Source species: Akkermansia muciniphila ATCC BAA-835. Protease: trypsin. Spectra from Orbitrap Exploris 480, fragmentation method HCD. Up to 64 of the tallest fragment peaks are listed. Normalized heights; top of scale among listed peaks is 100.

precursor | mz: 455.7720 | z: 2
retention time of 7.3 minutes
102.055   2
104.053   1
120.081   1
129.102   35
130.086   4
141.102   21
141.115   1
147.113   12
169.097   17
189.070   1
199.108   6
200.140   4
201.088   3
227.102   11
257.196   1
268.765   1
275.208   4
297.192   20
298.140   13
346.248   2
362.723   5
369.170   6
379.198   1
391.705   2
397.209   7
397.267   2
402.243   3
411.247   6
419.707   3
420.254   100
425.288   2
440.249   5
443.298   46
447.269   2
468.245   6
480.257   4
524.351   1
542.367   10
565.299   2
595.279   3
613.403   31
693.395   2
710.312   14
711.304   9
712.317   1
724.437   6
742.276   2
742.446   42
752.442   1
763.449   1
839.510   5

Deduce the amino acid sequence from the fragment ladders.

Taking the precursor at m/z 455.7720 with its charge of 2+, we get a neutral mass of 909.529 Da.

y ions: C-terminus first, starting mass water plus a proton (19.018):
y1 147.113: +128.095 = K
y2 275.208: +128.095 = K
y3 346.248: +71.040 = A
y4 443.298: +97.050 = P
y5 542.367: +99.069 = V
y6 613.403: +71.036 = A
y7 742.446: +129.043 = E
Last y -> MH+ (whole peptide): 168.09 = a gap that could be A + P

b series, read from the N-terminus, starting from a proton (1.007):
b2 169.097: +168.090 = a gap that could be A + P
b3 298.140: +129.043 = E
b5 468.245: +170.105 = a gap that could be A + V, or G + L/I
b6 565.299: +97.054 = P
Remaining mass between the last b ion and MH+ - H2O: 327.23 = an unread stretch

Result: [gap 168.090]EAVPAKK, incomplete where a mass is shown.

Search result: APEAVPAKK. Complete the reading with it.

168.090: AP, 168.090 by calculation
Whole peptide: calculated 909.528 Da, measured 909.529.

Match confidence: 0.99
Annotation:
y_1: 147.113
y_2: 275.208
y_3: 346.248
y_4: 443.298
y_5: 542.367
y_6: 613.403
y_7: 742.446
y_8++: 420.254
b_2: 169.097
b_3: 298.140
b_5: 468.245
b_6: 565.299
y_1-H2O: 129.102
y_1-NH3: 130.086
y_2-H2O: 257.196
y_4-H2O: 425.288
y_7-H2O: 724.437
y_7-H2O++: 362.723
y_8-H2O++: 411.247
a_2: 141.102
a_5: 440.249
internal PE-CO: 199.108
internal AK: 200.140
internal EA: 201.088
internal PE: 227.102
internal PAK: 297.192
internal PEAV: 397.209
imm E: 102.055